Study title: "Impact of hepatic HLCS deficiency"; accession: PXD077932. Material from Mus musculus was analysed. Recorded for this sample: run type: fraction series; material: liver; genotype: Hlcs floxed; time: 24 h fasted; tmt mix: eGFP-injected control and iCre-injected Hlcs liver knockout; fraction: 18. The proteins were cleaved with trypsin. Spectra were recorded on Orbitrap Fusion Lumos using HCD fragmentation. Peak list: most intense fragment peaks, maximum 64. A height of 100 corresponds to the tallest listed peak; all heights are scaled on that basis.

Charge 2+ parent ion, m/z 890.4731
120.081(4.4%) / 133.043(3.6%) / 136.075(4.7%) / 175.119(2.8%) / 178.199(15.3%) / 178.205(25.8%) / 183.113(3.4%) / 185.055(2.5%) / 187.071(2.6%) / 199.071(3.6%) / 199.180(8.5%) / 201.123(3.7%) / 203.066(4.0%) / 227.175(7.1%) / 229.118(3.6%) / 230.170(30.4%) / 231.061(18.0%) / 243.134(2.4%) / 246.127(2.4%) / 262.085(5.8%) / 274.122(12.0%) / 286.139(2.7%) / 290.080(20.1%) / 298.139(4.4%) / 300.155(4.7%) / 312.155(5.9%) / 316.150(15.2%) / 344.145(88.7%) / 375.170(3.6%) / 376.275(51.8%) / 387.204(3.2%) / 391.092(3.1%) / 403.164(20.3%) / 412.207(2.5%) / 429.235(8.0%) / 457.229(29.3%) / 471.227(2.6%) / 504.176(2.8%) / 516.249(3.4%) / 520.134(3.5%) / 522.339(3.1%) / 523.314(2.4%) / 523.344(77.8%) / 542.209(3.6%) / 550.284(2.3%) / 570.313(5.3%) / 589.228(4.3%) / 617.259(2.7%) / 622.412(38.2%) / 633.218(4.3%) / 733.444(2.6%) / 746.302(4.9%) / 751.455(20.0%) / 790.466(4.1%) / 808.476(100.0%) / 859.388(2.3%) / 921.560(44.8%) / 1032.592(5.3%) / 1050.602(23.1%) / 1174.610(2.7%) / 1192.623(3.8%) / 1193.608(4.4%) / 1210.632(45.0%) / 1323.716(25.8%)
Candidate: DDIIIC[+57.0215]EIGEVFK[+229.1629]
ID confidence: 99%
Mass error: -0.6 ppm | Share of listed intensity explained: 87% | Protein: Sorting and assembly machinery component 50 homolog (Samm50, Q8BGH2) | Taxon: Mus musculus | Observed mass: 1778.932 Da | Order not fixed by the main ion series: none
Explained peaks: 120.081 immonium F, 133.043 immonium C(cam), 187.071 int GE, 199.180 int II-CO, 201.123 int DI-CO, 203.066 a2+, 227.175 int II, 229.118 int DI, 230.170 whole tag, 231.061 b2+, 243.134 int EI, 246.127 int IC[+57.0215]-CO, 262.085 int C[+57.0215]E-CO, 274.122 int IC[+57.0215], 286.139 int GEV, 290.080 int C[+57.0215]E, 300.155 int EIG, 316.150 a3+, 344.145 b3+, 376.275 y1+, 387.204 int IIC[+57.0215], 403.164 int IC[+57.0215]E, 429.235 a4+, 457.229 b4+, 516.249 int IIC[+57.0215]E, 523.344 y2+, 570.313 b5+, 622.412 y3+, 733.444 y4-H2O+, 751.455 y4+, 790.466 y5-H2O+, 808.476 y5+, 859.388 b7+, 921.560 y6+, 1032.592 y7-H2O+, 1050.602 y7+, 1192.623 y8-H2O+, 1193.608 y8-NH3+, 1210.632 y8+, 1323.716 y9+